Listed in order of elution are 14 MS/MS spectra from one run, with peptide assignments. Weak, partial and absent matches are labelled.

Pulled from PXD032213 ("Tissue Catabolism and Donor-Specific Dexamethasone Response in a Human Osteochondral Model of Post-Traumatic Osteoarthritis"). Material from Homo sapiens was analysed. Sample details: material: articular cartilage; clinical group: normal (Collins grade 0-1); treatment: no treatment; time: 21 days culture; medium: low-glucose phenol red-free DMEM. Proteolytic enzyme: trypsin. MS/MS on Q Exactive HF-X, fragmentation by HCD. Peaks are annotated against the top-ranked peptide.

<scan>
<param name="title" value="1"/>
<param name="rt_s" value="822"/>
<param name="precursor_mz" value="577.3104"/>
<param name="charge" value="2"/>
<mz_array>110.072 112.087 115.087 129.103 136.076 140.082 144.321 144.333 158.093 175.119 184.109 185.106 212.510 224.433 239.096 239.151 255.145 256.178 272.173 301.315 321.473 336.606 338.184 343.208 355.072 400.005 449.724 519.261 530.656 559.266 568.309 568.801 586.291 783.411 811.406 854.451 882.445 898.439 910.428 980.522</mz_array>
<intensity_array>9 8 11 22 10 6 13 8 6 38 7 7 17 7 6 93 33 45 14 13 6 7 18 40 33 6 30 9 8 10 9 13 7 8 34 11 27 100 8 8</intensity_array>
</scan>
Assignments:
  112.087 imm R-NH3
  158.093 y1-NH3
  175.119 y1
  239.151 b2-NH3
  255.145 y2-NH3
  256.178 b2
  272.173 y2
  343.208 y3
  449.724 y9^2+
  519.261 y10-NH3^2+
  568.309 precursor-H2O^2+
  568.801 precursor-NH3^2+
  586.291 y6
  783.411 a8
  811.406 b8
  854.451 a9
  882.445 b9
  898.439 y9
Candidate: VRPSQGGEAPR (confidence 0.99)

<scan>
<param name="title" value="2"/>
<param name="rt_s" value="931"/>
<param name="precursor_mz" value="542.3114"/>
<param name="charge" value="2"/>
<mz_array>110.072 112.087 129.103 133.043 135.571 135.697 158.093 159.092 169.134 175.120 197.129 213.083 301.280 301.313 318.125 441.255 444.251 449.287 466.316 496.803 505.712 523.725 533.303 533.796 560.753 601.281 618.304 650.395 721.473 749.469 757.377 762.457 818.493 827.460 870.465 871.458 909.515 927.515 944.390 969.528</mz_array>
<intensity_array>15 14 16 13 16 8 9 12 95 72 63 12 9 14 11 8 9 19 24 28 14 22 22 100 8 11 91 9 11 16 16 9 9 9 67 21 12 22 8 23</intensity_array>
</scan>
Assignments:
  112.087 imm R-NH3
  133.043 imm C(cam)
  158.093 y1-NH3
  169.134 a2
  175.120 y1
  197.129 b2
  318.125 y2-NH3
  444.251 y7^2+
  449.287 b4-NH3
  466.316 b4
  533.303 precursor-H2O^2+
  533.796 precursor-NH3^2+
  601.281 y5-NH3
  618.304 y5
  650.395 b6
  721.473 a7
  749.469 b7
  757.377 y6-NH3
  870.465 y7-NH3
  969.528 y8-NH3
Candidate: PVLRPSVC(+57.02)R (confidence 0.99)

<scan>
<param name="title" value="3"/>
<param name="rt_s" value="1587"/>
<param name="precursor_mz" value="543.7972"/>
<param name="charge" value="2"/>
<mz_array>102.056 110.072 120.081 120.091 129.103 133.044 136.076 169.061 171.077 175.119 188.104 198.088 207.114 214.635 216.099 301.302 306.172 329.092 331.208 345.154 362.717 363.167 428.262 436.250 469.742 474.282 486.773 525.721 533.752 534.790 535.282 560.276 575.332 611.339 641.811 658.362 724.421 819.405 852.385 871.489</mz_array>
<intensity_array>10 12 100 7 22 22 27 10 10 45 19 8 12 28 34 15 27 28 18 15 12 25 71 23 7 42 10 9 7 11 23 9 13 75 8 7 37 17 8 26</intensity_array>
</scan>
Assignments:
  110.072 imm H
  120.081 imm F
  175.119 y1
  188.104 a2
  198.088 b2-H2O
  216.099 b2
  306.172 y5^2+
  345.154 b3-H2O
  362.717 y6^2+
  363.167 b3
  436.250 y7^2+
  474.282 y4
  486.773 y8^2+
  534.790 precursor-H2O^2+
  535.282 precursor-NH3^2+
  611.339 y5
  724.421 y6
  871.489 y7
Candidate: NTFIHGNKR (confidence 0.99)

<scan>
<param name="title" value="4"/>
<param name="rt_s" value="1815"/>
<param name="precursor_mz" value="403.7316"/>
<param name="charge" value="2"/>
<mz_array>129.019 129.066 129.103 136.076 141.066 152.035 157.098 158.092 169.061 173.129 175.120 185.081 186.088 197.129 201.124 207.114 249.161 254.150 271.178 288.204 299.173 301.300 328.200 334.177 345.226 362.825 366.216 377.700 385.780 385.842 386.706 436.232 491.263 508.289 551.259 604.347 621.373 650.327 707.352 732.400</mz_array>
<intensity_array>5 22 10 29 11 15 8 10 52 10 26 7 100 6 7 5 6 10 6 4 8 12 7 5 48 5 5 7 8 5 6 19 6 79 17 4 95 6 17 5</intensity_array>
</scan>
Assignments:
  136.076 imm Y
  158.092 a2
  169.061 b2-NH3
  175.120 y1
  186.088 b2
  271.178 a3
  288.204 y2
  299.173 b3
  328.200 y3-NH3
  334.177 int. LYG
  345.226 y3
  491.263 y4-NH3
  508.289 y4
  604.347 y5-NH3
  621.373 y5
  732.400 y6-NH3
Candidate: GQLYGLR (confidence 0.99)

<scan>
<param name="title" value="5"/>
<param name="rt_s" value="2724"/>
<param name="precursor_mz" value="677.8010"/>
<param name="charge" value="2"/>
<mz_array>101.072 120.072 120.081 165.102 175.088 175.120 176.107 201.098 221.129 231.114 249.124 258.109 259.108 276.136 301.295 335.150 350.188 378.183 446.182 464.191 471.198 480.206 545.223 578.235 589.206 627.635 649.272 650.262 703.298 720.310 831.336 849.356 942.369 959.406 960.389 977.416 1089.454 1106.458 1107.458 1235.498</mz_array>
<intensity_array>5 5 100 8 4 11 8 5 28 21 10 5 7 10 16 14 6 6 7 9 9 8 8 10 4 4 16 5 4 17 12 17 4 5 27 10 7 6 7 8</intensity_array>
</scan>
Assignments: no assignments
Candidate: unidentified

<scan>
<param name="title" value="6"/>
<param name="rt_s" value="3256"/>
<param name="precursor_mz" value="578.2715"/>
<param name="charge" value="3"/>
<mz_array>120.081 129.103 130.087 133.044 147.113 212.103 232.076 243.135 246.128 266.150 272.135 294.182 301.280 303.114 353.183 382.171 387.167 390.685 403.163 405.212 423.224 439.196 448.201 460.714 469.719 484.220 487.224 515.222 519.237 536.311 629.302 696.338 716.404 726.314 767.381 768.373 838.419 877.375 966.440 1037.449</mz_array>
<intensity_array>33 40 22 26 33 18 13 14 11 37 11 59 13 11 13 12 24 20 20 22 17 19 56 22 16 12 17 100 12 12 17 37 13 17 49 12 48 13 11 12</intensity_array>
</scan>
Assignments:
  120.081 imm F
  129.103 y1-H2O
  130.087 y1-NH3
  133.044 imm C(cam)
  147.113 y1
  232.076 int. AC(+57.02)
  243.135 int. LE
  272.135 b2
  294.182 y2
  303.114 int. AAC(+57.02)
  387.167 b3
  403.163 int. C(+57.02)LE
  405.212 y3-H2O
  423.224 y3
  439.196 b8-H2O^2+
  448.201 b8^2+
  487.224 a4
  515.222 b4
  519.237 b10^2+
  536.311 y4
  696.338 y5
  767.381 y6
  838.419 y7
  877.375 b8-H2O
  966.440 b9
  1037.449 b10
Candidate: DRDQPN(-17.03)VSAAC(+57.02)LEFK (confidence 0.45)

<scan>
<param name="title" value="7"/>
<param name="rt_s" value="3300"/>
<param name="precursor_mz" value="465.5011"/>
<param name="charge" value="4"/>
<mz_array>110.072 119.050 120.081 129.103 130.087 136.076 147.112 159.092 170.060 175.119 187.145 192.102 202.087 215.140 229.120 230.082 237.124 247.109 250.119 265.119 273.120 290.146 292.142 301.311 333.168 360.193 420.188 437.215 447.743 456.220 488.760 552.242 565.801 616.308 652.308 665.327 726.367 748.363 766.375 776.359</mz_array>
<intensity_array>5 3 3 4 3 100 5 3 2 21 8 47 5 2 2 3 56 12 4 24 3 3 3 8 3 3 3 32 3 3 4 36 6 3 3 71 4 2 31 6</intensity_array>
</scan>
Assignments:
  110.072 imm H
  129.103 y1-H2O
  130.087 y1-NH3
  136.076 imm Y
  147.112 y1
  159.092 imm W
  292.142 int. PGH
  488.760 y8^2+
  565.801 y10^2+
  616.308 b5
  726.367 y6
Candidate: WKEATIPGHLN(+0.98)SYTIK (confidence 0.70)

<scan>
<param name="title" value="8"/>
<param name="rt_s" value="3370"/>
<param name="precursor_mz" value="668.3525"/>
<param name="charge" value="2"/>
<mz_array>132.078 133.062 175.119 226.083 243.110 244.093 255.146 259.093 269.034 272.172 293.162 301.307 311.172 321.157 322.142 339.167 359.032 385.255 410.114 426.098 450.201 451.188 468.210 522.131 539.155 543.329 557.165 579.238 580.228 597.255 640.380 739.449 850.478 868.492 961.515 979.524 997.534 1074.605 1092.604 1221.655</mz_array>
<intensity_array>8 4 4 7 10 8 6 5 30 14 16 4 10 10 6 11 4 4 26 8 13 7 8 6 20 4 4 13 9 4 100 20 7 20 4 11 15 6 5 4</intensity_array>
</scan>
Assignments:
  175.119 y1
  226.083 b2
  255.146 y2-NH3
  259.093 int. EE
  272.172 y2
  311.172 a3
  321.157 b3-H2O
  322.142 b3-NH3
  339.167 b3
  385.255 y3
  450.201 b4-H2O
  451.188 b4-NH3
  468.210 b4
  543.329 y5
  579.238 b5-H2O
  580.228 b5-NH3
  597.255 b5
  640.380 y6
  739.449 y7
  850.478 y8-H2O
  868.492 y8
  979.524 y9-H2O
  997.534 y9
  1092.604 y10-H2O
  1221.655 y11-NH3
Candidate: N(-17.03)QLEEVPSALPR (confidence 0.40); or NQ(-17.03)LEEVPSALPR (confidence 0.25)
Same sequence; the site is what is uncertain.

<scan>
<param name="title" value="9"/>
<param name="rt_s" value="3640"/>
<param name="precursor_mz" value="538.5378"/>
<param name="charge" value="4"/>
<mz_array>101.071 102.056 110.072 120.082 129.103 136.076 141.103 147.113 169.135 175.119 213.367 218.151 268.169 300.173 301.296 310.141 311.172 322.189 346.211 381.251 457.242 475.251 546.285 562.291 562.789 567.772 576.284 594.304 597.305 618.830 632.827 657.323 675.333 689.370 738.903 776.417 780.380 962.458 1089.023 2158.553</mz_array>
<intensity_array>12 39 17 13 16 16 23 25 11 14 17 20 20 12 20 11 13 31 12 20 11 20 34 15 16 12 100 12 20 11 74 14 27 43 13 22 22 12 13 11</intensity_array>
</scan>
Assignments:
  101.071 imm Q
  102.056 imm E
  110.072 imm H
  129.103 y1-H2O
  147.113 y1
  218.151 y2
  322.189 b3
  346.211 y3
  457.242 y4-H2O
  475.251 y4
  546.285 y5
  567.772 b11-NH3^2+
  576.284 b11^2+
  632.827 b12^2+
  657.323 y6-H2O
  675.333 y6
  689.370 b13^2+
  738.903 b14^2+
Candidate: AIHIQAEN(-17.03)GPHLLVEAEQAK (confidence 0.45); or AIHIQ(-17.03)AENGPHLLVEAEQAK (confidence 0.25)
Same sequence; the site is what is uncertain.

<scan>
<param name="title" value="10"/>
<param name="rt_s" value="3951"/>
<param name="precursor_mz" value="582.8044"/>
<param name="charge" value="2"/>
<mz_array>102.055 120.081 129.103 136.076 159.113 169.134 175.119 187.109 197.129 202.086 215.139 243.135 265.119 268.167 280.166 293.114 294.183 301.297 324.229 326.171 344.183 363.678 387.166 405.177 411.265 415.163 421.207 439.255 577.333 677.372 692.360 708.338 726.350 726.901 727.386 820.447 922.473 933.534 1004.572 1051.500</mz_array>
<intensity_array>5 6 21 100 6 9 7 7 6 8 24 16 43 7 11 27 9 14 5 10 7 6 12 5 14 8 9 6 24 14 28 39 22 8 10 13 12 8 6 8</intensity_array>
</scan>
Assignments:
  102.055 imm E
  120.081 imm F
  129.103 y1-H2O
  136.076 imm Y
  215.139 a2
  243.135 b2
  294.183 y2
  326.171 b3-H2O
  344.183 b3
  415.163 int. PN(-17.03)GY
  439.255 b4-H2O
  708.338 y6
  922.473 y8
Candidate: IETIPN(-17.03)GYFK (confidence 0.35)

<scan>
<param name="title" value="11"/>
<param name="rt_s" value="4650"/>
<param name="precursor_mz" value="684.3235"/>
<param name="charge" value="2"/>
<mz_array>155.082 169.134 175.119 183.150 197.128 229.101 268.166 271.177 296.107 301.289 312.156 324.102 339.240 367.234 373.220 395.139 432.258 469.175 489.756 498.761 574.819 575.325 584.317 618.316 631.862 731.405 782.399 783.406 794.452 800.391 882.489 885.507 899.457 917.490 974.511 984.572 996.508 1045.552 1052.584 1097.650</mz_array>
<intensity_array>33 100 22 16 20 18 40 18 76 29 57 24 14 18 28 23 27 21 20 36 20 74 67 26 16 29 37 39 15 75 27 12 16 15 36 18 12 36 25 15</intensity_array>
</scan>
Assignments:
  175.119 y1
  229.101 a2
  312.156 int. DPV
  373.220 y3
  469.175 b4
  489.756 y9-H2O^2+
  498.761 y9^2+
  584.317 y5
  800.391 y7
  899.457 y8
  996.508 y9
Candidate: C(+39.99)LDPVDTPNPTR (confidence 0.70)

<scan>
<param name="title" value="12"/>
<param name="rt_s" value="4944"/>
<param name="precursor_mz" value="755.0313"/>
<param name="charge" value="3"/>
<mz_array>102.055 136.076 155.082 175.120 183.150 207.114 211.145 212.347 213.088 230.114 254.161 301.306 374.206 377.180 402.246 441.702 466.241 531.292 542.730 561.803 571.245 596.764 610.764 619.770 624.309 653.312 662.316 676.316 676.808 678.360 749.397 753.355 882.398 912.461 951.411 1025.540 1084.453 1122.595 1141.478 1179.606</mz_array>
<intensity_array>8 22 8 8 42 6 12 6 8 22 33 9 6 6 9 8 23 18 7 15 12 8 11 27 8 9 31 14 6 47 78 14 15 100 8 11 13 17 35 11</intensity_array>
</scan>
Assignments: no assignments
Candidate: unknown

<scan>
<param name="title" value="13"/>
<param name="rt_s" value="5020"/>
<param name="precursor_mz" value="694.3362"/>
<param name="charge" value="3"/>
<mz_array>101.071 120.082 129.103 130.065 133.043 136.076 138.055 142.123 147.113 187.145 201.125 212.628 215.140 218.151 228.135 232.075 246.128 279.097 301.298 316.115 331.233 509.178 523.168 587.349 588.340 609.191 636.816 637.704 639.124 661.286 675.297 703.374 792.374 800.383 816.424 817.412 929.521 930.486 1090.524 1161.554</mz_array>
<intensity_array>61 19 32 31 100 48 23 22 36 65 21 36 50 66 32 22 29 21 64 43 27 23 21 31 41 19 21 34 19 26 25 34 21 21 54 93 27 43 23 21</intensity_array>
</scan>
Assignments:
  101.071 imm Q
  129.103 y1-H2O
  133.043 imm C(cam)
  136.076 imm Y
  147.113 y1
  187.145 a2
  201.125 y2-NH3
  215.140 b2
  218.151 y2
  228.135 int. VQ
  232.075 int. AC(+57.02)
  279.097 int. YD
  316.115 int. DEA
  331.233 y3
  588.340 y6
  675.297 b6-H2O
  703.374 y7
  792.374 b7
  800.383 y8-NH3
  817.412 y8
  930.486 y9
  1090.524 y10
  1161.554 y11
Candidate: LTYDEAVQAC(+57.02)LNDGAQ(+0.98)IAK (confidence 0.95)

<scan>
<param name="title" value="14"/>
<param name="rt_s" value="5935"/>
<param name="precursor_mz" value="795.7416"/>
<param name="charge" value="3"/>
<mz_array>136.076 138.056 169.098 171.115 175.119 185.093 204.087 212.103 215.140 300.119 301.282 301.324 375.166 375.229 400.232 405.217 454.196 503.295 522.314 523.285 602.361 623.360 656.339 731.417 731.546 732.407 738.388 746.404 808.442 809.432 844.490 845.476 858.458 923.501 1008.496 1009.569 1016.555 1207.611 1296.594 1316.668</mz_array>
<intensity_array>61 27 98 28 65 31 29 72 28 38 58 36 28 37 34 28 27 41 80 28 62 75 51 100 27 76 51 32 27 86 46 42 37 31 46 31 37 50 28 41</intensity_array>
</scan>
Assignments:
  171.115 b2
  175.119 y1
  405.217 y7^2+
  522.314 y4
  623.360 y5
  738.388 y6
  809.432 y7
  1296.594 y12
Candidate: LGLSFNSISAVDN(+0.98)GSLAN(+0.98)TPHLR (confidence 0.50); or LGLSFN(+0.98)SISAVDNGSLAN(+0.98)TPHLR (confidence 0.10)
Same sequence; the site is what is uncertain.